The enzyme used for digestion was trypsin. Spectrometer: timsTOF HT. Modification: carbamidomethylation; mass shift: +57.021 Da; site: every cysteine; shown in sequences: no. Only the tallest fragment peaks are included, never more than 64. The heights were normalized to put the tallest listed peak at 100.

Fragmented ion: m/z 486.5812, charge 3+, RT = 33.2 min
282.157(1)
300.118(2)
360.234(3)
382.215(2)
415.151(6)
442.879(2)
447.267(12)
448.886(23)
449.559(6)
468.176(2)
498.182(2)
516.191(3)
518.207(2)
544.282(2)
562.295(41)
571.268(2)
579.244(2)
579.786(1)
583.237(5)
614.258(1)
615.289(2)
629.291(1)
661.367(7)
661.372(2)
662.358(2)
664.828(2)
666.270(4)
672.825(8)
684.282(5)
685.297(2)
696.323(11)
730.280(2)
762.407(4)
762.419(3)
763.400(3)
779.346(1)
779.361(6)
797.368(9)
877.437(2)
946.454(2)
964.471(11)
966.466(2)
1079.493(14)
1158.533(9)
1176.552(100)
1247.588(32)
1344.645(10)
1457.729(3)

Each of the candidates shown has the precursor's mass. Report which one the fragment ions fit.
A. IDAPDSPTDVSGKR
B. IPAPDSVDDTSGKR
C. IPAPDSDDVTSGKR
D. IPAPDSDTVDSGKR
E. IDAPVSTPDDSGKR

D - IPAPDSDTVDSGKR. Ion types: b and y; matched: 9 for A, 9 for B, 11 for C, 14 for D and 6 for E.

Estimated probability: 99%
Annotated peaks: 1176.552 -> y11; 562.295 -> y5; 1247.588 -> y12; 448.886 -> y13+++; 1079.493 -> y10; 447.267 -> y4; 964.471 -> y9; 696.323 -> b7; 1344.645 -> y13; 1158.533 -> y11-H2O; 797.368 -> b8; 672.825 -> y13++; 661.367 -> y6; 779.361 -> b8-H2O; 583.237 -> int PAPDSD; 762.407 -> y7; 1457.729 -> prec; 516.191 -> int PDSDT; 360.234 -> y3; 877.437 -> y8; 946.454 -> y9-H2O; 300.118 -> int PDS; 544.282 -> y5-H2O; 615.289 -> y12-H2O++